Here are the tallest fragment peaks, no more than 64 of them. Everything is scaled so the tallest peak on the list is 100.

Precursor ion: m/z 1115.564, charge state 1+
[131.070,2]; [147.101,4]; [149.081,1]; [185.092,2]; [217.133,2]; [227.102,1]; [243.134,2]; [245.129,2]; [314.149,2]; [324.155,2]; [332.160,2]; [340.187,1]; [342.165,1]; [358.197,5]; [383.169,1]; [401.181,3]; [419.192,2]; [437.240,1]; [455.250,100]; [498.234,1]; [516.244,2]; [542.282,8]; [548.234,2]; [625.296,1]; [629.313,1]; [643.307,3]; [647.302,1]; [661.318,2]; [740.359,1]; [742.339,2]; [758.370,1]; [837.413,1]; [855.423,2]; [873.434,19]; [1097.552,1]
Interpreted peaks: 185.092 -> internal SP, 217.133 -> internal PF-CO, 227.102 -> internal EP, 243.134 -> b2, 245.129 -> internal PF, 314.149 -> internal PFS-H2O, 324.155 -> internal PPE, 332.160 -> internal PFS, 340.187 -> b3, 358.197 -> y3, 419.192 -> internal PFSS, 437.240 -> y4-H2O, 455.250 -> y4, 516.244 -> internal PFSSP, 542.282 -> y5, 629.313 -> y6, 643.307 -> b6-H2O, 661.318 -> b6, 740.359 -> b7-H2O, 758.370 -> b7, 837.413 -> b8-H2O, 855.423 -> b8, 873.434 -> y8, 1097.552 -> parent-H2O
Shortlist:
1) IEPFSSPPEL (99%)
Modifications: none
Formula: C52H78N10O17
Intensity explained: 90%
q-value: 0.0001

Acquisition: The sample derives from Homo sapiens. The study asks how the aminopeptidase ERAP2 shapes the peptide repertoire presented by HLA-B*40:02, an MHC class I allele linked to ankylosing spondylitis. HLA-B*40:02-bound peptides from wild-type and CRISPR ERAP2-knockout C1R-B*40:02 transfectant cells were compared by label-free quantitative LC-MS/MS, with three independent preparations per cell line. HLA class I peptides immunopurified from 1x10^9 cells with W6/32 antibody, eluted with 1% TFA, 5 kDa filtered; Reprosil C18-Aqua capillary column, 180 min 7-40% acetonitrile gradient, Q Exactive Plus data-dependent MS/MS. Experimental condition: strain: HMy2.C1R transfected with HLA-B*40:02; material: B lymphoblastoid cells; extract: HLA class I-bound peptides (W6/32 immunoaffinity, acid elution). No enzymatic digestion preceded the measurement of these peptides. Fragmentation technique: HCD.